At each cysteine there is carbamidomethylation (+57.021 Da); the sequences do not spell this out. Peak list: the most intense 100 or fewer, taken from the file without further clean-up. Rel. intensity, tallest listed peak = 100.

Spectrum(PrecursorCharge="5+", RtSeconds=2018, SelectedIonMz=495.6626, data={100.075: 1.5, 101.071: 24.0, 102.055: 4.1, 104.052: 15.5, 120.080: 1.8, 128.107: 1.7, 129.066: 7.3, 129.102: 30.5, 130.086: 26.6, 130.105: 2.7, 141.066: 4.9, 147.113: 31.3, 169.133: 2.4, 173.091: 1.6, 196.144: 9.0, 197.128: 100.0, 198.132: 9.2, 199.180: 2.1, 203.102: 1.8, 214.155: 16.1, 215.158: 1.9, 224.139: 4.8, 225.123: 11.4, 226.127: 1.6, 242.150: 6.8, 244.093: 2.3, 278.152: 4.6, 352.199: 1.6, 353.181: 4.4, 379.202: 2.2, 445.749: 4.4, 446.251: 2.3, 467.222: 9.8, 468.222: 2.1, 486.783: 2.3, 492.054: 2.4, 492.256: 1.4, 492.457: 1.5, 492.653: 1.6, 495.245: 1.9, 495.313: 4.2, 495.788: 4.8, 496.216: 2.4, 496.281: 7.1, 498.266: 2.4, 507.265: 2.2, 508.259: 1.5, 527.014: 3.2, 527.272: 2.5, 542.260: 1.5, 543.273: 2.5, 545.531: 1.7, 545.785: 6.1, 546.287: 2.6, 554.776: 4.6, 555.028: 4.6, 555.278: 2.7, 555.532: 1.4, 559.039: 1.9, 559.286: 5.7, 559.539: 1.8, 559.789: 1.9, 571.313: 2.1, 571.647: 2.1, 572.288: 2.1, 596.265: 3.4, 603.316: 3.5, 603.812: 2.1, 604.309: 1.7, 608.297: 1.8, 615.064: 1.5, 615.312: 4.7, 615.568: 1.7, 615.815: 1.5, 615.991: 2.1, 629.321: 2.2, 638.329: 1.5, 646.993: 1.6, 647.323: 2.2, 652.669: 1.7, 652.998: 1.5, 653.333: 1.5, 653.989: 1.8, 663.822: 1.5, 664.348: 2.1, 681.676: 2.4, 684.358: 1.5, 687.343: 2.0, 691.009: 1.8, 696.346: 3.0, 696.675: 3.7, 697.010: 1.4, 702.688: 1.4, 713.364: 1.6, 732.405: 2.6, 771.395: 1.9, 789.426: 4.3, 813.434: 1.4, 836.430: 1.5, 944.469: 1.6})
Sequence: QLQDEMLRRVDAENRLQTMK
How sure: confident, 99%
Not ruled out: none
Modifications: none; Elemental formula: C101H176N34O34S2; Cleavages seen: 7 of 19; Source protein: Prelamin-A/C (LMNA, P02545); Location: 182-201; Measured neutral mass: 2473.277 Da
Fragment annotation: 101.071: a1 | 102.055: imm(E) | 104.052: imm(M) | 129.102: y1-H2O | 130.086: y1-NH3 | 130.105: y1-H2O isotope | 147.113: y1 | 214.155: a2 | 215.158: a2 isotope | 224.139: b2-H2O | 225.123: b2-NH3 | 226.127: b2-NH3 isotope | 242.150: b2 | 278.152: y2 | 352.199: b3-H2O | 353.181: b3-NH3 | 379.202: y3 | 445.749: y7(2+) | 446.251: y7(2+) isotope | 467.222: b4-H2O | 468.222: b4-H2O isotope | 492.054: parent-H2O(5+) | 492.256: parent-NH3(5+) | 492.457: parent-NH3(5+) isotope | 492.653: parent-NH3(5+) 2nd isotope | 507.265: y4 | 545.785: y9(2+) | 546.287: y9(2+) isotope | 596.265: b5-H2O | 603.316: y5-NH3

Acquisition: The sample derives from Homo sapiens. Protein cleavage by trypsin. MS/MS fragmentation: HCD.